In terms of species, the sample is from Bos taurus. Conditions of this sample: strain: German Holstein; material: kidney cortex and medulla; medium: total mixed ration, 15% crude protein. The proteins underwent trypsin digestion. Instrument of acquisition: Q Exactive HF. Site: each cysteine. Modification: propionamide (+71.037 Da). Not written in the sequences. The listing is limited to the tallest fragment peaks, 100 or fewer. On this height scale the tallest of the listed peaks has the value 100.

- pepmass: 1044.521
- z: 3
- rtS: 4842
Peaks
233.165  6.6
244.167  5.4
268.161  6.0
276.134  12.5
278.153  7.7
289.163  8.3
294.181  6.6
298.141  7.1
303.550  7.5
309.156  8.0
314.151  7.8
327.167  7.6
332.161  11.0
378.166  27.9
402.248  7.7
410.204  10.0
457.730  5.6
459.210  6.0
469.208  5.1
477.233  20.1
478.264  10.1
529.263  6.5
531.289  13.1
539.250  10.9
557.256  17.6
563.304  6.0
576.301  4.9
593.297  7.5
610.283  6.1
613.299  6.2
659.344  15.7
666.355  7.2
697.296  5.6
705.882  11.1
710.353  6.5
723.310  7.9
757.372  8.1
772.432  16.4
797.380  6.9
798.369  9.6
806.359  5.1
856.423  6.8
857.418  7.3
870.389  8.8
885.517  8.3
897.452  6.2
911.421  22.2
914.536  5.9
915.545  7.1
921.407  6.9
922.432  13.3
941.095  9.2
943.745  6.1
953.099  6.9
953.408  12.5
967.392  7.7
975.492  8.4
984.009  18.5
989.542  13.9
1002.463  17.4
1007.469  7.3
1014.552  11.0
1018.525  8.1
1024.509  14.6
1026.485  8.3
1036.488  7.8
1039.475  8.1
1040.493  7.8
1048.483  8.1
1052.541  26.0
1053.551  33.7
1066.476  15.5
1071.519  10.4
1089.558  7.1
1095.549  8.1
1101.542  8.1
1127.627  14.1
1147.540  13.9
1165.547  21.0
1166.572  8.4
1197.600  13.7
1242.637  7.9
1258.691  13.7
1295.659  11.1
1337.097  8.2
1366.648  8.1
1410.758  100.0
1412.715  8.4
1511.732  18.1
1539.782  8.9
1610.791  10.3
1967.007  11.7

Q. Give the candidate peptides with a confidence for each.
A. VM(+15.99)SEM(+15.99)LTELVPTQTEPADLELLQELNR
How sure: 0.99

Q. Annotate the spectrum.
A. y(2) at 289.163; y(3) at 402.248; y(4) at 531.289; y(5) at 659.344; y(6) at 772.432; y(7) at 885.517; y(8) at 1014.552; y(9) at 1127.627; y(12) at 1410.758; y(12)++ at 705.882; y(13) at 1539.782; y(17) at 1967.007; y(17)++ at 984.009; b(6) at 723.310; b(8) at 953.408; b(9) at 1066.476; b(10) at 1165.547; y(17)-NH3++ at 975.492; b(9)-H2O at 1048.483; b(10)-CH4SO at 1101.542; b(10)-H2O at 1147.540; internal EPA at 298.141; internal PTQ-H2O at 309.156; internal PTQ at 327.167; internal PTQTE at 557.256
Looks chimeric with: DVYVVTDQIPVFVTM(+15.99)SQK, charge 2, m/z 1043.04; its peaks: b(3) at 378.166; b(4) at 477.233; b(5) at 576.301; y(5) at 610.283; y(7) at 856.423; y(9) at 1052.541